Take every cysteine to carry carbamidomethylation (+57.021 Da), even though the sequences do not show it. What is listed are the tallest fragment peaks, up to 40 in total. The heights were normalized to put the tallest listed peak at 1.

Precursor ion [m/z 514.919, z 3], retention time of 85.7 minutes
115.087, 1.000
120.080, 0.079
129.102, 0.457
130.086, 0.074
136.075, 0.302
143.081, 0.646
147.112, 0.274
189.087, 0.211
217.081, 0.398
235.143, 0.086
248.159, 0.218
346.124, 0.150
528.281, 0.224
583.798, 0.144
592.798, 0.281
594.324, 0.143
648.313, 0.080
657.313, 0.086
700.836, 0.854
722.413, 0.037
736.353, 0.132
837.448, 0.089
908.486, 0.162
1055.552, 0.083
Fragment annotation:
mz,ion
147.112,y(1) +K
248.159,y(2) +T
594.324,y(6)
722.413,y(7) +K
837.448,y(8) +D
908.486,y(9) +A
1055.552,y(10) +F
528.281,y(10)++
592.798,y(11)++ +E
657.313,y(12)++ +E
700.836,y(13)++ +S
736.353,y(14)++ +A
143.081,b(2) +AA
129.102,y(1)-H2O
130.086,y(1)-NH3
583.798,y(11)-H2O++
648.313,y(12)-H2O++
115.087,a(2)
189.087,int. SE-CO
217.081,int. SE
346.124,int. SEE
120.080,Imm-F
Putative peptide: AASEEFADKGFAATK
P(correct): 99%
Share of listed intensity explained: 94%; Bond coverage: 11 of 14; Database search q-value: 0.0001; Observed mass: 1541.735 Da

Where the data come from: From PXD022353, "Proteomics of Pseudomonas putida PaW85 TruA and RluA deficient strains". The sample originates from Pseudomonas putida KT2440. Recorded for this sample: strain: PaW85 (KT2440 isogenic); material: whole cells; genotype: truA deletion; medium: M9 glucose + casamino acids; time: mid-log phase. enzyme=trypsin. Data were collected on LTQ Orbitrap XL.